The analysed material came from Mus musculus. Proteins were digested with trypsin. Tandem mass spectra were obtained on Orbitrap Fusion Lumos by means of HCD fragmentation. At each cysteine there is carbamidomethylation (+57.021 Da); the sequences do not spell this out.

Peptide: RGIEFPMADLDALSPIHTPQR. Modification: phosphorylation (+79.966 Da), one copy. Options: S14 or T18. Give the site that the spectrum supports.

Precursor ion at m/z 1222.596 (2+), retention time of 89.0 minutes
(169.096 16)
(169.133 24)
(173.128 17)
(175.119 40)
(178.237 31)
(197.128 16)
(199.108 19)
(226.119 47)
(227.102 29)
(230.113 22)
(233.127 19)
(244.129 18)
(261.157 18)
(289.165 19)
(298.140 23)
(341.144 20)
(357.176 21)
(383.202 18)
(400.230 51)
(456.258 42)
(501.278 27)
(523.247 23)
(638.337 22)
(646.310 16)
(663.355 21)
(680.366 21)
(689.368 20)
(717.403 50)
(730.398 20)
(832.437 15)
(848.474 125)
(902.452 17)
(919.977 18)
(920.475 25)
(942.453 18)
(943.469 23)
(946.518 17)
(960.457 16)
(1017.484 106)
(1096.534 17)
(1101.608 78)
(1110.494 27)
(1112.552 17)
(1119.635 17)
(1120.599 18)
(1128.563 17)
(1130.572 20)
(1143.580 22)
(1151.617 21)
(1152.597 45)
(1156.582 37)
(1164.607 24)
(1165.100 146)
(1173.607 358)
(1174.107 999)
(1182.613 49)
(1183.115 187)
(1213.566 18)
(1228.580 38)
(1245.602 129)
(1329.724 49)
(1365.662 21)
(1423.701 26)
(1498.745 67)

The fragment evidence, y4 at 501.278, y5 at 638.337 and y7 at 848.474, agrees with S14 but not with T18. The site of modification is S14; the peptide is RGIEFPMADLDALS[+79.9663]PIHTPQR.

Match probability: 0.99
Peak labels: 175.119 y1, 383.202 y3-NH3, 400.230 y3, 456.258 b4, 501.278 y4, 638.337 y5, 848.474 y7, 902.452 b8, 1017.484 b9, 1101.608 y10-H3PO4, 1112.552 b10-H2O, 1128.563 y9, 1130.572 b10, 1173.607 precursor-H3PO4++, 1228.580 b11-NH3, 1245.602 b11, 1329.724 y12-H3PO4, 1498.745 b14-H3PO4